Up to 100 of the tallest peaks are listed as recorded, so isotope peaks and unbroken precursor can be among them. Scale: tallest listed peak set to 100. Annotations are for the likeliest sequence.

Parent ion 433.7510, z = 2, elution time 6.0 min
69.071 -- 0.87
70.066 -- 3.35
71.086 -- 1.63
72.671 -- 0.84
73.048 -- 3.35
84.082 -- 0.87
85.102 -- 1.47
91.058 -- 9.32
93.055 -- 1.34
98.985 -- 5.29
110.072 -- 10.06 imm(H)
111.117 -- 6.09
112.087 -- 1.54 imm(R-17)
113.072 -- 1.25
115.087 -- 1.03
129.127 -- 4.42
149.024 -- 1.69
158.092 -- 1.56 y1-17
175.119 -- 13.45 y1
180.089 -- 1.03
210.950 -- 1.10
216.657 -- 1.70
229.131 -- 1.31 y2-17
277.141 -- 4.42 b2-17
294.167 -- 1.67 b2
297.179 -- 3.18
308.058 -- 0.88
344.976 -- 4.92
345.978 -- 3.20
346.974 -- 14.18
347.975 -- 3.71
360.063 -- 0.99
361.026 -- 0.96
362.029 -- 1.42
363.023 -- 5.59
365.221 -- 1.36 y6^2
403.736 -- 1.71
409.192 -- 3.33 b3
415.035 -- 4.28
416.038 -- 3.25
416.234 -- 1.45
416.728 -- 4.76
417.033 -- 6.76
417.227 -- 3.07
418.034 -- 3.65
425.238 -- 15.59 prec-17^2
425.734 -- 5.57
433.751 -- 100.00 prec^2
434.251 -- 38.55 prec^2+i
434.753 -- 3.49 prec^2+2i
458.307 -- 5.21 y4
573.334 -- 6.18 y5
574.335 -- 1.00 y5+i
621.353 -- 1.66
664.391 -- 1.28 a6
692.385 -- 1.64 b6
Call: HRDIVAR, 0.99
Formula: C36H63N15O10; Calculated monoisotopic mass: 865.4882 Da; Precursor mass error: -0.9 ppm; Share of listed intensity explained: 63%; Backbone bonds with an ion: 4 of 6; Protein: DNA ligase (ligA, Q0RDH8); Taxon: Frankia alni; Measured neutral mass: 865.487 Da; Residues the ladder does not order: I4-A6

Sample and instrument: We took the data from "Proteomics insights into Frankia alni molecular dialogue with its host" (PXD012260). The origin of the sample is Frankia alni ACN14a. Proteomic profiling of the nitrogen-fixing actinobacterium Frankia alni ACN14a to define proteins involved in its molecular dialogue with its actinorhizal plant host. The sample: strain: ACN14a. The digestion used trypsin. Tandem mass spectra were obtained on Q Exactive.